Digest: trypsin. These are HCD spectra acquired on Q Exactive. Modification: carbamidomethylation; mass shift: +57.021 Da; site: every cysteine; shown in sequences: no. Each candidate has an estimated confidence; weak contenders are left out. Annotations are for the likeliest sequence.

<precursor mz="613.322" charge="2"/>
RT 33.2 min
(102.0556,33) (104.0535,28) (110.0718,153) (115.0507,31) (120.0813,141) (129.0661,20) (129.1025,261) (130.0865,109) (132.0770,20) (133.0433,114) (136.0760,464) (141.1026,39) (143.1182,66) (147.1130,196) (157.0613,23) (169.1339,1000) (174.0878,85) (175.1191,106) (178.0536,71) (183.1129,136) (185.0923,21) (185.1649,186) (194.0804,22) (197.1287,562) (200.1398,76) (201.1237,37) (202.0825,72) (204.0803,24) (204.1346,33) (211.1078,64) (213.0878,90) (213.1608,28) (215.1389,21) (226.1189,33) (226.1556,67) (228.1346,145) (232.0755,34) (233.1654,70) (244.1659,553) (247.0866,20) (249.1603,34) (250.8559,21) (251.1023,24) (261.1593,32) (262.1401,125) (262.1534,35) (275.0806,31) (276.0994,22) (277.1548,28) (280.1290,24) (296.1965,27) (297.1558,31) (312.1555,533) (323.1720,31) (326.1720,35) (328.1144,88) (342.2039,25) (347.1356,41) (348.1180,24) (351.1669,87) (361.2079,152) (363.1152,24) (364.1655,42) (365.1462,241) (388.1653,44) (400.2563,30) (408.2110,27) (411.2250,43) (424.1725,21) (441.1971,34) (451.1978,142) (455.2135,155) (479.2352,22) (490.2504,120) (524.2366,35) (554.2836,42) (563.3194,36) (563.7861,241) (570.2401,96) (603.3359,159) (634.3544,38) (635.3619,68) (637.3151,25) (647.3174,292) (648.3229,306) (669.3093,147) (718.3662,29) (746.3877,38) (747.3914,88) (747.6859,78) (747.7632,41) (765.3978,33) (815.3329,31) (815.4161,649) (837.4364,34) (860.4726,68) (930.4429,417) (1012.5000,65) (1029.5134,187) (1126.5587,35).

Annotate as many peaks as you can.
147.11: y1 | 262.14: y2 | 361.21: y3 | 490.25: y4 | 603.34: y5 | 718.37: y6 | 815.42: y7 | 408.21: y7²⁺ | 930.44: y8 | 1029.51: y9 | 1126.56: y10 | 563.79: y10²⁺ | 197.13: b2 | 296.20: b3 | 411.23: b4 | 129.10: y1-H2O | 130.09: y1-NH3 | 169.13: a2 | 312.16: int(PVD) | 326.17: int(PDI) | 328.11: int(DPD) | 342.20: int(IEV) | 441.20: int(DPDI) | 455.21: int(PDIE) | 524.24: int(PVDPD) | 554.28: int(PDIEV) | 669.31: int(PDIEVD) | 102.06: imm(E)

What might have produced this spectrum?
VPVDPDIEVDK (0.99)

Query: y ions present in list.
y1, y2, y3, y4, y5, y6, y7, y8, y9 and y10.

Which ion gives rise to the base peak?
m/z 169.1339 corresponds to a2, i.e. the first 2 residues (VP), charge 1+, minus CO.

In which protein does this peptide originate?
Calponin-homology (CH) domain-containing protein (BOX15_Mlig032423g3, A0A267FWX4), residues 860 to 870; it is shared, with other genes numbering 6.

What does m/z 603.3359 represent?
The peak at m/z 603.3359 belongs to y5, i.e. the last 5 residues (IEVDK), charge 1+.